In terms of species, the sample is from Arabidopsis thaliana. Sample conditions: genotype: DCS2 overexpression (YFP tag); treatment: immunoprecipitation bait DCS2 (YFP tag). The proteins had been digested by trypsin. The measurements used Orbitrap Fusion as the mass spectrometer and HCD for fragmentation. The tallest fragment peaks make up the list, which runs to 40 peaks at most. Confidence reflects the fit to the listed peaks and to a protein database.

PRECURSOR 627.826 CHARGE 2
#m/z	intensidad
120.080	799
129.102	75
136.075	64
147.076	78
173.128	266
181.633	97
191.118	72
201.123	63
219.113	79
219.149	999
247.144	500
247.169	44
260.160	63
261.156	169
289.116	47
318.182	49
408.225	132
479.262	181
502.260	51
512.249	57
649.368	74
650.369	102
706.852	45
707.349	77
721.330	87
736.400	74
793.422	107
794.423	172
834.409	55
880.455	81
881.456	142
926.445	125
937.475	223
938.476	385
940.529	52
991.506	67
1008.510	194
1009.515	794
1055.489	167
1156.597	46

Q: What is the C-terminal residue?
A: That is lysine (K).

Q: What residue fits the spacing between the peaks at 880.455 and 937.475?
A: A residue mass of 57.021, that of glycine (G), matches the observed gap of 57.020.

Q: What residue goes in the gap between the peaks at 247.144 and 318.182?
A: Peak-to-peak difference 71.038; matches alanine (A), residue mass 71.037.

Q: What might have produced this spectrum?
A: VFAGSGSGIAFNK
Confidence: 0.99

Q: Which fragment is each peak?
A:
261.156: y2
408.225: y3
479.262: y4
649.368: y6
736.400: y7
793.422: y8
880.455: y9
937.475: y10
1008.510: y11
247.144: b2
318.182: b3
129.102: y1-H2O
219.149: a2
191.118: int FA-CO
219.113: int FA
289.116: int GSGS
120.080: immonium F